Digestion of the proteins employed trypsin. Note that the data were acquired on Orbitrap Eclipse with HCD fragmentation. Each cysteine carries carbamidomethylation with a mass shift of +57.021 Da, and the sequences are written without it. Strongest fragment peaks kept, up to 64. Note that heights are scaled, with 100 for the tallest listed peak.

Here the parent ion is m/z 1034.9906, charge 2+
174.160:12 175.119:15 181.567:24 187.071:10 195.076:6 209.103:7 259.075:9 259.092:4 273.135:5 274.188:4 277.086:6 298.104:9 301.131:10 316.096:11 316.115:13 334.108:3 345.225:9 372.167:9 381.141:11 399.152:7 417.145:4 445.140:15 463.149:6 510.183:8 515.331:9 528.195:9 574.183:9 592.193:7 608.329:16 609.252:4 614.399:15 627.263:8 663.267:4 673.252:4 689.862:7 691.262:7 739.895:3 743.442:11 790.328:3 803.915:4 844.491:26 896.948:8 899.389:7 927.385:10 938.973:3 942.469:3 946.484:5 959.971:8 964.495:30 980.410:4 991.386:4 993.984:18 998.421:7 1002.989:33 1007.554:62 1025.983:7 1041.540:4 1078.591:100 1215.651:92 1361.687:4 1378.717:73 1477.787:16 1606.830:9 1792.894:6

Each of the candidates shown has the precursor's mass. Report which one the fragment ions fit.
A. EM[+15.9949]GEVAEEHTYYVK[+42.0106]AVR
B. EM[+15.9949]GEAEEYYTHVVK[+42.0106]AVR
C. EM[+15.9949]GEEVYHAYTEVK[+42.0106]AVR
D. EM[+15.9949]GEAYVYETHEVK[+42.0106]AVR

It's C: EM[+15.9949]GEEVYHAYTEVK[+42.0106]AVR. Count of matched b and y ions: 12 for A, 12 for B, 24 for C and 13 for D.

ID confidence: 99%
Matched peaks: y1 at 175.119, int. GE at 187.071, int. HA at 209.103, b2-H2O at 259.075, int. EE at 259.092, int. YH-CO at 273.135, y2 at 274.188, b2 at 277.086, int. GEE-H2O at 298.104, int. YH at 301.131, b3-H2O at 316.096, int. GEE at 316.115, b3 at 334.108, y3 at 345.225, int. YHA at 372.167, b4-CH4SO at 399.152, b4-H2O at 445.140, b4 at 463.149, y4 at 515.331, b5-CH4SO at 528.195, b5-H2O at 574.183, b5 at 592.193, y10^2 at 608.329, y5 at 614.399, b6-CH4SO at 627.263, a6 at 663.267, b6-H2O at 673.252, y11^2 at 689.862, b6 at 691.262, y6 at 743.442, b7-CH4SO at 790.328, y13^2 at 803.915, y7 at 844.491, y15^2 at 896.948, b8-CH4SO at 927.385, b8 at 991.386, b9-CH4SO at 998.421, p-CH4SO^2 at 1002.989, y8 at 1007.554, p-H2O^2 at 1025.983, y9 at 1078.591, y10 at 1215.651, y11-NH3 at 1361.687, y11 at 1378.717, y12 at 1477.787, y13 at 1606.830, y15 at 1792.894